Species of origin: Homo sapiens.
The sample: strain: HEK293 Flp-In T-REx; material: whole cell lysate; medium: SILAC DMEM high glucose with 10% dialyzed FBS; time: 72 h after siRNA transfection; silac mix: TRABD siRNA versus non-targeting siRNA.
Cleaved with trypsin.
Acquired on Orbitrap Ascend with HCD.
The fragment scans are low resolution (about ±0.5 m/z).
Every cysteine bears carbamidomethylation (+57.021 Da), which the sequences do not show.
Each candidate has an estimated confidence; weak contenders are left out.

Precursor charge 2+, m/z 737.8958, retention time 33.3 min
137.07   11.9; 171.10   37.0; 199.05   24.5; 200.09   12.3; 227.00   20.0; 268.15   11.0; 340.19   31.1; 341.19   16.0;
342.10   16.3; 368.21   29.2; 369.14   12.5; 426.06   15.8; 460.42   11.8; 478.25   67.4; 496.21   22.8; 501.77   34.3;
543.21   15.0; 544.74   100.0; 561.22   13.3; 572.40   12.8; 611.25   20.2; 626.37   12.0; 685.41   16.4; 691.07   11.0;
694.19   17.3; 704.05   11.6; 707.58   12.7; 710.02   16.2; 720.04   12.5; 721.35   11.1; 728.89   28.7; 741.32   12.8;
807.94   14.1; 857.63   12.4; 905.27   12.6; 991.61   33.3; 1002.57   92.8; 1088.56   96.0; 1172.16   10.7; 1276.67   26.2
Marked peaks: 478.25 y4+ | 991.61 y9+ | 496.21 y9++ | 1088.56 y10+ +P | 544.74 y10++ | 1276.67 y12+ +ST | 199.05 b2+ +VV | 137.07 y1-H2O+ | 268.15 b3-H2O+ | 171.10 a2+ | 728.89 parent-H2O++
Suggested sequence: VVSTPPSVTEPPEK[+8.0142]
How sure: 90%
Modifications: a heavy SILAC label on K14
Precursor error: -2.4 ppm
Share of listed intensity explained: 46%
Cleavages seen: 4 of 13
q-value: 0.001
Protein's organism: Homo sapiens
Measured neutral mass: 1473.777 Da
Order not shown by the fragments: S3-T4, P6-E10, P11-K14